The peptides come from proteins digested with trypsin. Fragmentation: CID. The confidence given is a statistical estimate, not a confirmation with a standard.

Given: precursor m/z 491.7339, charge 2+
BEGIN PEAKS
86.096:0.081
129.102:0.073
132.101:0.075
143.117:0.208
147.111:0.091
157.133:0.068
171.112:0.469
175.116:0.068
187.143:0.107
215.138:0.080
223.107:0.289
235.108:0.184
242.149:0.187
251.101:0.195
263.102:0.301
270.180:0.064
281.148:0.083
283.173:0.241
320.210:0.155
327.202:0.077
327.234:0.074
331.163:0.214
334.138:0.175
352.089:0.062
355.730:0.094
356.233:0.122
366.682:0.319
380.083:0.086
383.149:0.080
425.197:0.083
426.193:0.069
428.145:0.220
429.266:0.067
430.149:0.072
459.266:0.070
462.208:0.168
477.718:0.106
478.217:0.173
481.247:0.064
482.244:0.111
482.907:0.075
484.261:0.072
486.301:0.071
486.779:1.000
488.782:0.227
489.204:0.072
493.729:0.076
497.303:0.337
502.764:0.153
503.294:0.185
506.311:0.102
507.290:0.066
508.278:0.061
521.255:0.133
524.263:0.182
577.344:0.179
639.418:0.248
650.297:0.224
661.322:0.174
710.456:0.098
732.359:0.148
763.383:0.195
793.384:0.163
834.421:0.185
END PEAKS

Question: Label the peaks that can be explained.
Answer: 366.682 y(6)++ | 223.107 a(2) | 331.163 y(5)++ | 251.101 b(2) | 524.263 y(4) | 661.322 y(5) | 732.359 y(6) | 425.197 y(3) | 175.116 y(1)

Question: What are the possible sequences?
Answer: SYAHVFCR
Posterior probability: 0.99